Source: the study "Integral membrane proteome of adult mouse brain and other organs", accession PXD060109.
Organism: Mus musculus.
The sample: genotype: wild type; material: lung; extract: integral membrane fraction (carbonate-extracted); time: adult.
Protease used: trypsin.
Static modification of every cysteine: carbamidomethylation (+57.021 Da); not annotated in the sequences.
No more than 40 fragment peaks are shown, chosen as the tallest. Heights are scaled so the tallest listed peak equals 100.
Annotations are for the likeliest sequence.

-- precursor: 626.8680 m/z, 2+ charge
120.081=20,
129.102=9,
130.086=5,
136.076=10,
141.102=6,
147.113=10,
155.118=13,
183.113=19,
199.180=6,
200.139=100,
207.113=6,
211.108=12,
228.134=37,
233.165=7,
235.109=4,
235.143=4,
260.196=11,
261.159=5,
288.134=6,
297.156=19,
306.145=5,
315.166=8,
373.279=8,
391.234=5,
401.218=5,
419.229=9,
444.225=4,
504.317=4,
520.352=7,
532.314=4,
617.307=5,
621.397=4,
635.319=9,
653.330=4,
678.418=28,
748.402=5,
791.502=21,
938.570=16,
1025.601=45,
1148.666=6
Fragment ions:
120.08,imm. F
129.10,y(1)-18
130.09,y(1)-17
147.11,y(1)
200.14,a(2)
207.11,internal SF-28
211.11,b(2)-17
228.13,b(2)
233.17,internal FL-28
235.11,internal SF
260.20,y(2)
261.16,internal FL
288.13,internal GTF-18
297.16,b(3)-18
306.15,internal GTF
315.17,b(3)
373.28,y(3)
419.23,internal FLGT
444.23,b(4)-18
520.35,y(4)
621.40,y(5)
678.42,y(6)
791.50,y(7)
938.57,y(8)
1025.60,y(9)
Suggested sequence: NLSFLGTFILK, confident, 99%
Modified residues: none
Molecular formula: C61H97N13O15
Error: -1.0 ppm
Matched intensity: 79%
Bonds covered: 9 of 10
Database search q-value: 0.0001
From protein: UDP-N-acetylglucosamine--dolichyl-phosphate N-acetylglucosaminephosphotransferase (Dpagt1, P42867)
Organism: Mus musculus
Stretches of unproven order: N1-L2